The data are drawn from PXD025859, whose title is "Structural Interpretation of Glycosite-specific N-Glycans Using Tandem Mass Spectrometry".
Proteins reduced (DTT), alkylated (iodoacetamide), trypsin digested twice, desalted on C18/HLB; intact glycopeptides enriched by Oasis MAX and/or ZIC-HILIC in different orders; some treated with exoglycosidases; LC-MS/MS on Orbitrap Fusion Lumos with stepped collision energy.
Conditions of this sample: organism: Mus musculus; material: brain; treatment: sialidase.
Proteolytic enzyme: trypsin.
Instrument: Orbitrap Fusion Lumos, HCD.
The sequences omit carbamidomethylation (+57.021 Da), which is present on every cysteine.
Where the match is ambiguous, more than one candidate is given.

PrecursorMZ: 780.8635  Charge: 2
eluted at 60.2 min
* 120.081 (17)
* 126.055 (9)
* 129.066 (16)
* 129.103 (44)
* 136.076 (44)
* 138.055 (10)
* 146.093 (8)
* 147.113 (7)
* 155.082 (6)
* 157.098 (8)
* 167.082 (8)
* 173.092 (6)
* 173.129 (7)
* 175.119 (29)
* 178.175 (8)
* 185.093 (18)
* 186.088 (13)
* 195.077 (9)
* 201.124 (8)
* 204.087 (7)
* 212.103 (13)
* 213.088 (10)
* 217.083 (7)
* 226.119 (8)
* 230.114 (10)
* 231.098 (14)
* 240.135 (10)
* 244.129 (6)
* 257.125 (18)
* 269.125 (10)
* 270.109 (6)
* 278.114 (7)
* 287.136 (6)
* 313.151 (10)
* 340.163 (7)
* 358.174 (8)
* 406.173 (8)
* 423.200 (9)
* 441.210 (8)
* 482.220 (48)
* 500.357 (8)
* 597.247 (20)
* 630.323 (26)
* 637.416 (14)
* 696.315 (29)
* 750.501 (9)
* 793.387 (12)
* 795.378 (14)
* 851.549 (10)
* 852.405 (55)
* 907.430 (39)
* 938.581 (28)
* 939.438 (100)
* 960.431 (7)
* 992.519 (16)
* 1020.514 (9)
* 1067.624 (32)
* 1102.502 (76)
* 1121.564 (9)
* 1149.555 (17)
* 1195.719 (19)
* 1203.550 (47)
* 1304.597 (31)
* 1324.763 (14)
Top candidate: AGQTTYSGVVDCFR, secure
Mods: only the fixed ones
Elemental formula: C66H101N19O23S
Monoisotopic mass: 1559.7038 Da
Bond coverage: 11 of 13
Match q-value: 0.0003
Source protein: Electrogenic aspartate/glutamate antiporter SLC25A12, mitochondrial (Slc25a12, Q8BH59)
Order taken from the database: A1-G2, C12-F13
Assigned peaks:
* 120.081 (17) immonium F
* 126.055 (9) ?
* 129.066 (16) b2
* 129.103 (44) GV-28 internal
* 136.076 (44) immonium Y
* 138.055 (10) ?
* 146.093 (8) ?
* 147.113 (7) ?
* 155.082 (6) ?
* 157.098 (8) GV internal
* 167.082 (8) ?
* 173.092 (6) ?
* 173.129 (7) ?
* 175.119 (29) y1
* 178.175 (8) ?
* 185.093 (18) ?
* 186.088 (13) GQ internal
* 195.077 (9) ?
* 201.124 (8) ?
* 204.087 (7) ?
* 212.103 (13) QT-18 internal
* 213.088 (10) ?
* 217.083 (7) ?
* 226.119 (8) SGV-18 internal
* 230.114 (10) QT internal
* 231.098 (14) ?
* 240.135 (10) ?
* 244.129 (6) SGV internal
* 257.125 (18) b3
* 269.125 (10) GQT-18 internal
* 270.109 (6) ?
* 278.114 (7) ?
* 287.136 (6) GQT internal
* 313.151 (10) ?
* 340.163 (7) b4-18
* 358.174 (8) b4
* 406.173 (8) ?
* 423.200 (9) ?
* 441.210 (8) b5-18
* 482.220 (48) y3
* 500.357 (8) ?
* 597.247 (20) y4
* 630.323 (26) ?
* 637.416 (14) ?
* 696.315 (29) y5
* 750.501 (9) ?
* 793.387 (12) ?
* 795.378 (14) y6
* 851.549 (10) ?
* 852.405 (55) y7
* 907.430 (39) ?
* 938.581 (28) ?
* 939.438 (100) y8
* 960.431 (7) ?
* 992.519 (16) ?
* 1020.514 (9) ?
* 1067.624 (32) ?
* 1102.502 (76) y9
* 1121.564 (9) ?
* 1149.555 (17) ?
* 1195.719 (19) ?
* 1203.550 (47) y10
* 1304.597 (31) y11
* 1324.763 (14) ?